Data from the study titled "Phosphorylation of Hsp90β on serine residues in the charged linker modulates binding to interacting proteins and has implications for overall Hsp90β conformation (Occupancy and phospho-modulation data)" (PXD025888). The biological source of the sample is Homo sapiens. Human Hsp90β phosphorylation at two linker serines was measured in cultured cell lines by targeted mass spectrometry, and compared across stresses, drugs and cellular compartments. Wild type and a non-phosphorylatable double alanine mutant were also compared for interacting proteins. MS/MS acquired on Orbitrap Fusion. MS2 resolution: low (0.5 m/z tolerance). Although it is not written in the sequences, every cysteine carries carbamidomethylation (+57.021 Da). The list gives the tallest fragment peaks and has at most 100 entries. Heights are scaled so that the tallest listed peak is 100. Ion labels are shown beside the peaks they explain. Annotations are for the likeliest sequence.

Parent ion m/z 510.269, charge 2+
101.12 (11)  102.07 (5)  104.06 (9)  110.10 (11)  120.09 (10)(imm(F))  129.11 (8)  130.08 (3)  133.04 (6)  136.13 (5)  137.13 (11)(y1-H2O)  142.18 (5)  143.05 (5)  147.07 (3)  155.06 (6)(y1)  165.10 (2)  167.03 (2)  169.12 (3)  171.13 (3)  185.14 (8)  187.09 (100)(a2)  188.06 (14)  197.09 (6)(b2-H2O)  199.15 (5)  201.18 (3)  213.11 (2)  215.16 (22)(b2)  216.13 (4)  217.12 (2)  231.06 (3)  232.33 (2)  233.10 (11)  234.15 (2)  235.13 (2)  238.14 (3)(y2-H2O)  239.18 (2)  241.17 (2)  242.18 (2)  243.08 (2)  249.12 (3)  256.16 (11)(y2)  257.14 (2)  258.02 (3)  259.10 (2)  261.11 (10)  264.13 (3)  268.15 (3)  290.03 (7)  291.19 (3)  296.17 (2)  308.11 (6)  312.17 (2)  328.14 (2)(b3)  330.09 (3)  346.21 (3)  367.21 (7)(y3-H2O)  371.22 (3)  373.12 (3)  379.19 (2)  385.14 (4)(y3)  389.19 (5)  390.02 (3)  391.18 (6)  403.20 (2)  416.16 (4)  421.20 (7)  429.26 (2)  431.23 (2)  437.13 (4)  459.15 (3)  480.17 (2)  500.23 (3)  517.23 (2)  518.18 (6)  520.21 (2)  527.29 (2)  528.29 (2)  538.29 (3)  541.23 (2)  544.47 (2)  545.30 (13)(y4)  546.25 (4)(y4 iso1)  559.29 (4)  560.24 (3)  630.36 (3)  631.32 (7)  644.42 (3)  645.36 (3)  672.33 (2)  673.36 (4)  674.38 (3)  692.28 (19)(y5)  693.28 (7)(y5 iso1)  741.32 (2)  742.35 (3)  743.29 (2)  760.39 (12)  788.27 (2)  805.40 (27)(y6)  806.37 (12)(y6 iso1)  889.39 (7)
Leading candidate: TIIFCETK[Label:13C(6)15N(2)]
Match confidence: secure
Modifications: a heavy SILAC label on K8
Molecular formula: C39[13C]6H74N8[15N]2O14S
Calculated mass: 1018.5249 Da
Matched intensity: 44%
Bond coverage: 6 of 7
Protein: Nucleolar RNA helicase 2 (DDX21, Q9NR30)
Position in protein: 441-448
Neutral mass: 1018.523 Da
Residues the ladder does not order: T1-I2